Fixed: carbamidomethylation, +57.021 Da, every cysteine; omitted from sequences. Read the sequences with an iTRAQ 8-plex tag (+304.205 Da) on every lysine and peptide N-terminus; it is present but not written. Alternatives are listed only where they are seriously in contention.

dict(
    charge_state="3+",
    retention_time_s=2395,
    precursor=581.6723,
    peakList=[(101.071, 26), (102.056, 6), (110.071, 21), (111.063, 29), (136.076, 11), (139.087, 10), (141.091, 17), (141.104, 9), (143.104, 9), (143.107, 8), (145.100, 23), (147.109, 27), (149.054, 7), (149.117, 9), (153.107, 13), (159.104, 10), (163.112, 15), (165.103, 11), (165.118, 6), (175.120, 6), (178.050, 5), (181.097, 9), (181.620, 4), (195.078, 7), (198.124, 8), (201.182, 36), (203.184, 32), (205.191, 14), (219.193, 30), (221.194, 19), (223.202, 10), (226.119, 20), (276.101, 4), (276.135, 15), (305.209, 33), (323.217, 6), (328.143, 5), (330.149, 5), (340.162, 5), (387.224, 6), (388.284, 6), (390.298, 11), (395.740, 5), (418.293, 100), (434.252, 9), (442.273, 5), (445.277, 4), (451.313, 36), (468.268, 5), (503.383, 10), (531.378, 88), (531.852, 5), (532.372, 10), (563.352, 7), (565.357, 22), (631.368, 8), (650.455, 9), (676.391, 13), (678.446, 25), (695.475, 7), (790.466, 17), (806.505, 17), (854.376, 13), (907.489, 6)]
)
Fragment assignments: 451.313 -> y1, 565.357 -> y2, 790.466 -> y4, 395.740 -> y4²⁺, 418.293 -> b1, 531.378 -> b2, 678.446 -> b3, 806.505 -> b4, 676.391 -> y3-NH3, 387.224 -> y4-NH3²⁺, 390.298 -> a1, 503.383 -> a2, 650.455 -> a3, 340.162 -> internal PQN, 101.071 -> Imm-Q, 305.209 -> cleaved tag
Peptide candidates:
1) LIFQM(+15.99)PQNK - 0.99
Theoretical neutral mass: 1742.0010 Da; Matched intensity: 43%; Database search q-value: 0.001

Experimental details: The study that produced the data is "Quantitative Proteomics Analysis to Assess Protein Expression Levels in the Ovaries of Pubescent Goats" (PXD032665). This sample is of Capra hircus origin. Experimental condition: strain: Anhui white goat; material: ovary; itraq mix: prepubertal and pubertal ovaries. Protease used: trypsin. The spectra were recorded on Q Exactive HF.